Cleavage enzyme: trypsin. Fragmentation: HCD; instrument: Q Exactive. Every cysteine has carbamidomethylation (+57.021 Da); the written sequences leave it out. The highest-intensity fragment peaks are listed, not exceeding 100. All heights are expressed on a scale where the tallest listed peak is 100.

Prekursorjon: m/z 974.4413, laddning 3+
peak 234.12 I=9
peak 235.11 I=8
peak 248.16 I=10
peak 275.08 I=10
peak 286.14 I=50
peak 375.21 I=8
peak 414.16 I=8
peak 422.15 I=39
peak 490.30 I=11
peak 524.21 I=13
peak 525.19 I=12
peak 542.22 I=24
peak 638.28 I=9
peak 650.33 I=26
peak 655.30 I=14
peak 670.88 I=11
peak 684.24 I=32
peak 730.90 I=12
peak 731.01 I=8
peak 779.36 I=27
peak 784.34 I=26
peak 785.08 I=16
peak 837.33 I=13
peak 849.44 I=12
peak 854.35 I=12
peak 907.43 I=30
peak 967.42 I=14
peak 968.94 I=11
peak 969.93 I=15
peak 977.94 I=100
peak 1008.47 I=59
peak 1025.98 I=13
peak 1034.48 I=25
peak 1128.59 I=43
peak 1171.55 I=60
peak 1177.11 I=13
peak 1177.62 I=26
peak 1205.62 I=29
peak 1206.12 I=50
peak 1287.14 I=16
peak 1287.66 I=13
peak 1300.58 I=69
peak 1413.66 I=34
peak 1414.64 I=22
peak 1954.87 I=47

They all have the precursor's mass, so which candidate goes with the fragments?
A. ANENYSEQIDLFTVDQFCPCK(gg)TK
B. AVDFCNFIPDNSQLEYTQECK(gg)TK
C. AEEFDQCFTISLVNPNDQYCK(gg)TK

AVDFCNFIPDNSQLEYTQECK(gg)TK (B).

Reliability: confident, 99%
Identified fragments: 248.16 = y2; 490.30 = y3; 650.33 = y4; 779.36 = y5; 907.43 = y6; 1008.47 = y7; 1171.55 = y8; 1300.58 = y9; 1413.66 = y10; 1954.87 = y15; 977.94 = y15(2+); 1034.48 = y16(2+); 286.14 = b3; 854.35 = b7; 967.42 = b8; 968.94 = y15-H2O(2+); 1025.98 = y16-NH3(2+); 837.33 = b7-NH3; 275.08 = int(CN); 414.16 = int(PDNS); 422.15 = int(FCN); 542.22 = int(PDNSQ); 655.30 = int(PDNSQL)